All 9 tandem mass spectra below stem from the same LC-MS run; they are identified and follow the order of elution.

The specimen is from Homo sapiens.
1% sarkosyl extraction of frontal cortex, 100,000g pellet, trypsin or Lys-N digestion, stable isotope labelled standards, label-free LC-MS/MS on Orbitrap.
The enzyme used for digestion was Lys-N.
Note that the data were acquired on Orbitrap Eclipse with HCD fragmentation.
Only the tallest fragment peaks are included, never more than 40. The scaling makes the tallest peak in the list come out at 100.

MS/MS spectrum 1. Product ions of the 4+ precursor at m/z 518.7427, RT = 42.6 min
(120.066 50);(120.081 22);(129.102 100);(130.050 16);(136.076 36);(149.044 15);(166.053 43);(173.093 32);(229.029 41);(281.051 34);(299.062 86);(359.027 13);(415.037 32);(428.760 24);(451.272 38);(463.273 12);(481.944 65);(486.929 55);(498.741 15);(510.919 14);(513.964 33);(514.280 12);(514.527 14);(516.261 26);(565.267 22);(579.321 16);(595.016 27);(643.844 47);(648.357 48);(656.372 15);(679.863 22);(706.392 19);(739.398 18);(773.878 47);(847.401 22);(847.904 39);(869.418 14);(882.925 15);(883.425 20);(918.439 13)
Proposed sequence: KARLAEQAERYDDM[Oxidation]AAAM[Oxidation]
Estimated confidence: highly likely
Formula: C84H138N26O31S2 | Error: -2.2 ppm
Labelled peaks: 166.053 y1 | 773.878 b13++ | 516.261 b13+++ | 847.401 b14++ | 565.267 b14+++ | 882.925 b15++ | 918.439 b16++ | 173.093 y2-CH4SO | 136.076 immonium Y | 847.904 b14++ isotope | 883.425 b15++ isotope

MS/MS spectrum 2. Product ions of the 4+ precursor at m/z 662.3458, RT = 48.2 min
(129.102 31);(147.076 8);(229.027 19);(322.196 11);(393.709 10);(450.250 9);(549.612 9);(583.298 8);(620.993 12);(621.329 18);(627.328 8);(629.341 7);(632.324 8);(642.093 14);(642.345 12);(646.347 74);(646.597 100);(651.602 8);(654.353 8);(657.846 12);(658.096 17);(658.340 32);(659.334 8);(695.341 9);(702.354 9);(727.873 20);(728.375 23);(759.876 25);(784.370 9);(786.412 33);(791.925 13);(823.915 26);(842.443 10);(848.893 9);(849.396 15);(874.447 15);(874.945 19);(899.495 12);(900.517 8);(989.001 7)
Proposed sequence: KRETGVDLTKDNM[Oxidation]ALQRVREAAE
Estimated confidence: highly likely
Formula: C108H188N36O39S | Error: -0.5 ppm
Labelled peaks: 702.354 y12++ | 759.876 y13++ | 823.915 y14++ | 549.612 y14+++ | 874.447 y15++ | 583.298 y15+++ | 620.993 y16+++ | 659.334 y17+++ | 786.412 b7 | 393.709 b7++ | 899.495 b8 | 450.250 b8++ | 658.340 b17+++ | 727.873 y13-CH4SO++ | 791.925 y14-CH4SO++ | 842.443 y15-CH4SO++ | 654.353 b6-NH3 | 646.347 precursor-CH4SO++++ | 657.846 precursor-H2O++++ | 658.096 precursor-NH3++++ | 621.329 y16+++ isotope | 646.597 precursor-CH4SO++++ isotope | 728.375 y13-CH4SO++ isotope | 874.945 y15++ isotope

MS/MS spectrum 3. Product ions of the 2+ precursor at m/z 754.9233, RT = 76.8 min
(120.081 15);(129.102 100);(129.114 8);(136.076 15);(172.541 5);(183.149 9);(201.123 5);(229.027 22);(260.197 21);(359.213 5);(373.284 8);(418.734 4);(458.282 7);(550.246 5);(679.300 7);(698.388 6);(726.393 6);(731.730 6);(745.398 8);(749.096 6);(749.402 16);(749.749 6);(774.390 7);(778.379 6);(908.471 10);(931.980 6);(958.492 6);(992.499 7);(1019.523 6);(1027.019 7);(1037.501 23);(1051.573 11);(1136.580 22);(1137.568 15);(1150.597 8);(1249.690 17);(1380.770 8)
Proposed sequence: KMVVESAYEVIKL
Estimated confidence: almost certain
Formula: C69H117N15O20S | Error: +0.0 ppm
Labelled peaks: 260.197 y2 | 373.284 y3 | 1051.573 y9 | 1249.690 y11 | 1380.770 y12 | 359.213 b3 | 458.282 b4 | 745.398 b7 | 908.471 b8 | 1037.501 b9 | 1136.580 b10 | 136.076 immonium Y

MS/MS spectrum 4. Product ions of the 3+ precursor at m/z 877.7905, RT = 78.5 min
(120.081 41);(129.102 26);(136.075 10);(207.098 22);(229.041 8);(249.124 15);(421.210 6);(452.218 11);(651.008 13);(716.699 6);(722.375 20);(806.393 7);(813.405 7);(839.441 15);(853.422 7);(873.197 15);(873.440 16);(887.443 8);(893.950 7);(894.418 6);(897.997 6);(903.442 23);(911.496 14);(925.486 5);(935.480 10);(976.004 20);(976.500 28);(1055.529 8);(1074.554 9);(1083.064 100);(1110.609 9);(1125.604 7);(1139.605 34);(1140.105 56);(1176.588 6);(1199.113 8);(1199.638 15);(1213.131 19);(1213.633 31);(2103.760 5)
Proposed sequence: KIHAREIFDSRGNPTVEVDLFTS
Estimated confidence: highly likely
Formula: C116H183N33O37 | Error: +1.7 ppm
Labelled peaks: 207.098 y2 | 1110.609 b9 | 911.496 b16++ | 976.004 b17++ | 1083.064 b19++ | 1139.605 b20++ | 1213.131 b21++ | 1074.554 b19-NH3++ | 120.081 immonium F | 976.500 b17++ isotope | 1140.105 b20++ isotope | 1213.633 b21++ isotope

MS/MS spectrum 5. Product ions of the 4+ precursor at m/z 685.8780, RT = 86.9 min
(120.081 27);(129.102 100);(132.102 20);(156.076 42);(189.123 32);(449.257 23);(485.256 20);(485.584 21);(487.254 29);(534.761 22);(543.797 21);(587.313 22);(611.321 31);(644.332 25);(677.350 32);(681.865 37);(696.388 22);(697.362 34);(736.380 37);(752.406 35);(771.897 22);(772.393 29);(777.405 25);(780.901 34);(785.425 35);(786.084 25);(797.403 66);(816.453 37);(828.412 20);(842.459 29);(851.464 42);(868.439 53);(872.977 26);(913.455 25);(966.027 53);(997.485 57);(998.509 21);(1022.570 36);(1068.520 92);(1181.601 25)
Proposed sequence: KGPDWILGEIKTSGLRGRGGAGFPTGL
Estimated confidence: highly likely
Formula: C123H198N36O35 | Error: +0.3 ppm
Labelled peaks: 132.102 y1 | 189.123 y2 | 752.406 y16++ | 816.453 y17++ | 966.027 y20++ | 1022.570 y21++ | 697.362 b6 | 785.425 b23+++ | 851.464 b25+++ | 644.332 y7-H2O | 120.081 immonium F
Looks chimeric with: KVQRAVC[Carbamidomethyl]MLSNTTAIAEAWARLDH [z=4] - 156.076 y1 | 611.321 y5 | 797.403 y6 | 868.439 y7 | 997.485 y8 | 1068.520 y9 | 1181.601 y10

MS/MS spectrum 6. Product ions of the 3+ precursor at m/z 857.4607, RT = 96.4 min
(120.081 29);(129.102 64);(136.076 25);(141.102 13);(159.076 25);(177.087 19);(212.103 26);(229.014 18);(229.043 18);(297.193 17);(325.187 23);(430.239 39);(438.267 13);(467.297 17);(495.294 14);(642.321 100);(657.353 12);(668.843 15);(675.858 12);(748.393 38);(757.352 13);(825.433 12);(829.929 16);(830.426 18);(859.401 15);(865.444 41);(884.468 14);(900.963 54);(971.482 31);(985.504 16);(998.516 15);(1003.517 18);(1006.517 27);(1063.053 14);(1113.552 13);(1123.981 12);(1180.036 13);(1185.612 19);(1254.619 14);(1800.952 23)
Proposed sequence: KIVSLFAEHNDLQYAAPGGLIGVGT
Estimated confidence: highly likely
Formula: C117H184N30O35 | Error: +2.4 ppm
Labelled peaks: 177.087 y2 | 748.393 b13++ | 829.929 b14++ | 865.444 b15++ | 1800.952 b16 | 900.963 b16++ | 1006.517 b19++ | 1063.053 b20++ | 159.076 y2-H2O | 1185.612 y13-H2O | 675.858 b12-NH3++ | 212.103 int(PGG) | 325.187 int(PGGL) | 438.267 int(PGGLI) | 495.294 int(PGGLIG) | 120.081 immonium F | 136.076 immonium Y | 830.426 b14++ isotope

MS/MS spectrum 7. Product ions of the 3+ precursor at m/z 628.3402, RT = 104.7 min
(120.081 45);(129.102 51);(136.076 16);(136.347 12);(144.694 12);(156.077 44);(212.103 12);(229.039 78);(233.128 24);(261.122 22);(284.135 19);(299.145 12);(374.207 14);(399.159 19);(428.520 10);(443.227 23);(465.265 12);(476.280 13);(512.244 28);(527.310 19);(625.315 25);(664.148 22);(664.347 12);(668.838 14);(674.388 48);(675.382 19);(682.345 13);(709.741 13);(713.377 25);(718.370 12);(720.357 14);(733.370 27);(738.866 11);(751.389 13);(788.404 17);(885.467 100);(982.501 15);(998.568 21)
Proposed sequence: KLGLDFPNLPYLIDGAH
Estimated confidence: almost certain
Formula: C89H135N21O24 | Error: -0.1 ppm
Labelled peaks: 156.077 y1 | 284.135 y3 | 399.159 y4 | 512.244 y5 | 788.404 y7 | 443.227 y8++ | 527.310 b5 | 674.388 b6 | 885.467 b8 | 998.568 b9 | 212.103 int(PN) | 233.128 int(PY-CO) | 261.122 int(PY) | 374.207 int(LPY) | 120.081 immonium F | 136.076 immonium Y

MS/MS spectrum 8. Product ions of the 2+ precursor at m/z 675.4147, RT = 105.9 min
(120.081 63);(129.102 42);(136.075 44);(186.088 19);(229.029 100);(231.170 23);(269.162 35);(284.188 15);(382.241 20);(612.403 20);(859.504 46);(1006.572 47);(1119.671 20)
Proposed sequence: KAYVVLGQFLVL
Estimated confidence: highly likely
Formula: C67H108N14O15 | Error: +2.2 ppm
Labelled peaks: 231.170 y2 | 859.504 b8 | 1006.572 b9 | 1119.671 b10 | 186.088 int(GQ) | 120.081 immonium F | 136.075 immonium Y

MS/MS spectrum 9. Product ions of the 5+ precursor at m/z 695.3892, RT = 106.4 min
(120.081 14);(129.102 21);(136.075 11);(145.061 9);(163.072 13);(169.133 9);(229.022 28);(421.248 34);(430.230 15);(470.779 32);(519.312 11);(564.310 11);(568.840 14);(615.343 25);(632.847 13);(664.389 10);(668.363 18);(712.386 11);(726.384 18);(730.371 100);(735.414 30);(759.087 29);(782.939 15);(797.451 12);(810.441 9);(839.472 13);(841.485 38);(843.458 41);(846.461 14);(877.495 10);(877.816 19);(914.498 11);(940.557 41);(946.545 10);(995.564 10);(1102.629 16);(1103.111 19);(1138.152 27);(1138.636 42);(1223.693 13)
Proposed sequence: KRTGAIVDVPVGEELLGRVVDALGNAIDGKGPIGS
Estimated confidence: highly likely
Formula: C151H258N44O49 | Error: +1.3 ppm
Labelled peaks: 163.072 y2 | 430.230 y5 | 615.343 y7 | 730.371 y8 | 843.458 y9 | 914.498 y10 | 841.485 b8 | 421.248 b8++ | 940.557 b9 | 470.779 b9++ | 519.312 b10++ | 568.840 b11++ | 726.384 b14++ | 782.939 b15++ | 839.472 b16++ | 995.564 b19++ | 1102.629 b21++ | 735.414 b21+++ | 1138.152 b22++ | 759.087 b22+++ | 877.495 b26+++ | 145.061 y2-H2O